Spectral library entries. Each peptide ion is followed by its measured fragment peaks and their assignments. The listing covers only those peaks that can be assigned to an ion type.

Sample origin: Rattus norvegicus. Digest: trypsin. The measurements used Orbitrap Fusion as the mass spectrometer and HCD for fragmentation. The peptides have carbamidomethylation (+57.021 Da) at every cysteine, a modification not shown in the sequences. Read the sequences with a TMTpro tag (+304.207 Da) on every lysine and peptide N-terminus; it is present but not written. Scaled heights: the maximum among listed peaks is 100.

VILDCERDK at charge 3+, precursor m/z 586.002
305.2142;51 <tag ion>
361.7273;5 <y(3)++>
376.2875;38 <a(1)>
404.2825;100 <b(1)>
451.3195;42 <y(1)>
497.7510;7 <y(5)-NH3++>
506.2642;49 <y(5)++>
517.3669;53 <b(2)>
561.2094;11 <DCER internal>
566.3474;20 <y(2)>
630.4511;19 <b(3)>
653.3441;12 <b(8)++>
676.8619;10 <y(8)++>
705.4202;11 <y(3)-NH3>
722.4498;5 <y(3)>
745.4777;42 <b(4)>
1011.5200;12 <y(5)>
1239.6277;9 <y(7)>
1352.7056;8 <y(8)>
Confidence in the match: 99%

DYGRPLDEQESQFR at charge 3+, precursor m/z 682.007
120.0809;49 <imm(F)>
136.0757;31 <imm(Y)>
158.0923;35 <y(1)-NH3>
175.1190;100 <y(1)>
216.0977;7 <SQ internal>
258.1087;7 <EQ internal>
305.1606;19 <y(2)-NH3>
305.2138;42 <tag ion>
322.1871;14 <y(2)>
326.1711;8 <PLD internal>
377.1927;20 <YGR internal>
398.7176;18 <b(4)++>
420.2409;62 <b(1)>
520.2496;8 <y(4)-NH3>
537.2776;75 <y(4)>
561.2994;30 <b(7)++>
583.2706;7 <PLDEQ internal>
583.3037;11 <b(2)>
666.3193;12 <y(5)>
754.3678;11 <b(10)++>
754.8723;11 <b(10)++ isotope>
779.4000;14 <b(4)-NH3>
794.3790;34 <y(6)>
812.8888;82 <y(13)++>
905.4100;24 <y(7)-H2O>
923.4216;82 <y(7)>
1038.4479;21 <y(8)>
1248.5848;53 <y(10)>
Confidence in the match: 99%